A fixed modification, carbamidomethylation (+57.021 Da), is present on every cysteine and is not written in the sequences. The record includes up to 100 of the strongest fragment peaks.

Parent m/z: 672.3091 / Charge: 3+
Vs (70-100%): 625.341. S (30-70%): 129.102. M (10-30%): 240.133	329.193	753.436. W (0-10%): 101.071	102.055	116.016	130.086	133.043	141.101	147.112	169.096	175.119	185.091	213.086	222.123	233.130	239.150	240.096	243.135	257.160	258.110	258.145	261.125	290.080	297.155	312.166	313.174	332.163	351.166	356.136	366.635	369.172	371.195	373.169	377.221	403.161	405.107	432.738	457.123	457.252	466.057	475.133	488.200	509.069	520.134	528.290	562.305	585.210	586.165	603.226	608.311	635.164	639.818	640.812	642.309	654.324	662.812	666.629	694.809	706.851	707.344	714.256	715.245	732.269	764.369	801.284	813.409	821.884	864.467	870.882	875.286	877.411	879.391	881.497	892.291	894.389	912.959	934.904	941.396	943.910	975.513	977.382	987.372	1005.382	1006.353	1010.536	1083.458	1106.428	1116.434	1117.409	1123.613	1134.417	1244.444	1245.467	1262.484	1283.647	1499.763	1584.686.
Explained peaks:
101.07: imm. Q
102.06: imm. E
133.04: imm. C(cam)
141.10: internal-PA-CO
169.10: internal-PA
175.12: y1
240.10: internal-EQ-H2O
240.13: b2-H2O
243.14: internal-LE
257.16: internal-QK
258.11: internal-EQ
258.15: b2
290.08: internal-EC
297.16: internal-PAQ
312.17: y3-NH3
313.17: y6++
329.19: y3
366.64: b6++
373.17: b3
377.22: y7++
403.16: internal-ECL
405.11: internal-DEC
432.74: y8-NH3++
457.25: y4
475.13: internal-EDDD
488.20: b4
520.13: internal-DDEC
528.29: y5
585.21: b5-H2O
603.23: b5
608.31: y6-NH3
625.34: y6
666.63: parent-NH3+++
706.85: y12++
714.26: b6-H2O
715.25: b6-NH3
732.27: b6
753.44: y7
764.37: y13++
821.88: y14++
864.47: y8-NH3
870.88: y15-NH3++
879.39: y15++
881.50: y8
892.29: b7
934.90: y16-H2O++
943.91: y16++
977.38: a8
987.37: b8-H2O
1005.38: b8
1010.54: y9
1106.43: a9
1117.41: b9-NH3
1123.61: y10
1134.42: b9
1245.47: b10-NH3
1262.48: b10
1283.65: y11
Sequence: KEDDDECLEQKPAQPGR [confident, 99%]
Mods: only the fixed ones
Share of listed intensity explained: 73%

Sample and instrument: The spectra were recorded with HCD fragmentation. Material: synthetic peptides.